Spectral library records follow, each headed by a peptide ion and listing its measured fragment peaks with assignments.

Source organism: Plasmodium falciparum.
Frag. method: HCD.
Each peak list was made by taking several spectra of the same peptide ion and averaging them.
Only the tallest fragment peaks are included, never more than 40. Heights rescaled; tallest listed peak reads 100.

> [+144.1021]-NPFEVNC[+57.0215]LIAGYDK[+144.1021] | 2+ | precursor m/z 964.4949
BEGIN PEAKS
129.103;87.30
145.109;60.06 <cleaved tag>
216.148;17.19
217.134;10.78 <PF-CO internal>
230.114;49.95
231.158;21.79 <a1>
242.187;14.17
245.129;12.73 <PF internal>
258.194;13.51
259.153;95.61 <b1>
291.216;100.00 <y1>
329.233;12.02
358.209;15.17
371.279;13.43
374.173;26.93 <PFE internal>
388.167;10.63 <NC[+57.0215]L internal>
406.243;23.78 <y2>
457.292;23.41
475.280;13.61 <a3>
485.781;13.07
486.282;18.66
503.276;24.29 <b3>
569.309;18.54 <y3>
586.336;12.37
626.329;55.42 <y4>
632.319;50.73 <b4>
697.367;68.16 <y5>
701.381;10.51
731.388;16.20 <b5>
757.400;17.87
758.403;25.20
810.452;28.22 <y6>
856.468;25.83
857.472;45.00
923.536;13.64 <y7>
969.555;16.05
970.557;35.67
971.559;37.08
982.463;13.99
1197.609;15.00 <y9>
END PEAKS
Confidence: 0.99